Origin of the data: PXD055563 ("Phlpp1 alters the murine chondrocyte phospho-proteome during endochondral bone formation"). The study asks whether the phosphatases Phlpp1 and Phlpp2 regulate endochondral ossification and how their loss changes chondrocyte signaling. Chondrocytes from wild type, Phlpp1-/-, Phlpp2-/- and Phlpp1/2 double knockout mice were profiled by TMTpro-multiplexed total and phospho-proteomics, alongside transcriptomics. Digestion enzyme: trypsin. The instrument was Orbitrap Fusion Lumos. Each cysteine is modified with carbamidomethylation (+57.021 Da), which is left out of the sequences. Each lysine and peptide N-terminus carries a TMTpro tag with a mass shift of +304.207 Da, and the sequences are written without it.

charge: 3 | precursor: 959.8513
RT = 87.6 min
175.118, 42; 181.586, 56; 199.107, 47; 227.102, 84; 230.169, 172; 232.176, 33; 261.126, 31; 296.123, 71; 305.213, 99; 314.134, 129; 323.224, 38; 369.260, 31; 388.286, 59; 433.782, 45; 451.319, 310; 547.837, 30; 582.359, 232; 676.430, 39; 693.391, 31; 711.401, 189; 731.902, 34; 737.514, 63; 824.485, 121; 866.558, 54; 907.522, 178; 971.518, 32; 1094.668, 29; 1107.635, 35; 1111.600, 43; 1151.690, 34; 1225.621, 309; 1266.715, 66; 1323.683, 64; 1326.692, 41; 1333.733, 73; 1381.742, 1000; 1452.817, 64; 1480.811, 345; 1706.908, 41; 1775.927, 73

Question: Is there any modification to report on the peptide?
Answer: Yes, it is modified: oxidation on M13.

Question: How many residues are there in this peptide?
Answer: 17 residues long.

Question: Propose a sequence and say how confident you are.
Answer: KEVEGDDVPESIM[Oxidation]LEMK - confident, 99%

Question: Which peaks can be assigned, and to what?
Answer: 451.319 y1; 582.359 y2; 711.401 y3; 824.485 y4; 971.518 y5; 737.514 b1; 369.260 b1++; 866.558 b2; 433.782 b2++; 1094.668 b4; 547.837 b4++; 1151.690 b5; 1266.715 b6; 1381.742 b7; 1480.811 b8; 1706.908 b10; 693.391 y3-H2O; 907.522 y5-CH4SO; 1107.635 y7-CH4SO; 1333.733 y9-CH4SO; 731.902 b8-H2O++; 1775.927 b11-H2O; 1452.817 a8; 199.107 PE-CO internal; 227.102 PE internal; 261.126 IM[Oxidation] internal; 296.123 PES-H2O internal; 314.134 PES internal; 305.213 intact tag

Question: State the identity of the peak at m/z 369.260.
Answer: m/z: 369.260 | Ion: b1++ | Description: the first residue (K), charge 2+